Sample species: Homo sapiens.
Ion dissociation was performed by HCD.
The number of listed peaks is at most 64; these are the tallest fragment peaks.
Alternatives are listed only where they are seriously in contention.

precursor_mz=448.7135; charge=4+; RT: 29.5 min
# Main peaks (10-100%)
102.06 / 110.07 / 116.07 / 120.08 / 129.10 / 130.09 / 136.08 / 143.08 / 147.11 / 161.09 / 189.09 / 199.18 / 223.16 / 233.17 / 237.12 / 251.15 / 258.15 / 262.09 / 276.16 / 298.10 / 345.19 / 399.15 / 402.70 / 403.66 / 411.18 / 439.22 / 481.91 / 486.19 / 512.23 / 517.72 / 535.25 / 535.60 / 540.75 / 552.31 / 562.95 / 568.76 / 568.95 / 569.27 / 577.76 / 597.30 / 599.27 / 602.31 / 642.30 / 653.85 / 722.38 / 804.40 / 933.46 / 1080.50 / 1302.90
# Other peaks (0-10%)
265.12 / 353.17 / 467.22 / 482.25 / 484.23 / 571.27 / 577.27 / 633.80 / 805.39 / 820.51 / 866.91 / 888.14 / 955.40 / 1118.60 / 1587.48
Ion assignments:
| m/z | ion |
|---|---|
| 147.11 | y1 +K |
| 276.16 | y2 +E |
| 439.22 | y3 +Y |
| 552.31 | y4 +I |
| 345.19 | y5²⁺ +H |
| 804.40 | y6 +D |
| 402.70 | y6²⁺ |
| 933.46 | y7 +E |
| 467.22 | y7²⁺ |
| 1080.50 | y8 +F |
| 540.75 | y8²⁺ |
| 597.30 | y9²⁺ +I |
| 653.85 | y10²⁺ +L |
| 722.38 | y11²⁺ +H |
| 481.91 | y11³⁺ |
| 535.25 | y12³⁺ +C[Carbamidomethyl] |
| 568.95 | y13³⁺ +T |
| 189.09 | b2 +ST |
| 486.19 | b4 +C[Carbamidomethyl]H |
| 599.27 | b5 +L |
| 129.10 | y1-H2O |
| 130.09 | y1-NH3 |
| 258.15 | y2-H2O |
| 161.09 | a2 |
| 571.27 | a5 |
| 223.16 | int. HL-CO |
| 251.15 | int. HL |
| 262.09 | int. TC[Carbamidomethyl] |
| 298.10 | int. C[Carbamidomethyl]H |
| 399.15 | int. TC[Carbamidomethyl]H |
| 411.18 | int. C[Carbamidomethyl]HL |
| 512.23 | int. TC[Carbamidomethyl]HL |
| 102.06 | immonium E |
| 110.07 | immonium H |
| 120.08 | immonium F |
| 136.08 | immonium Y |
Peptide call: STC[Carbamidomethyl]HLIFEDHIYEK
Assignment confidence: confident
Other contenders: n/a
Modified residues: carbamidomethylation on C3; Formula: C80H118N20O25S; Calculated monoisotopic mass: 1790.8298 Da; Mass error: -2.7 ppm; Matched intensity: 71%; Bonds covered: 13 of 13; Protein: Adrenodoxin, mitochondrial (FDX1, P10109); Position in protein: 113-126; Order not fixed by the main ion series: none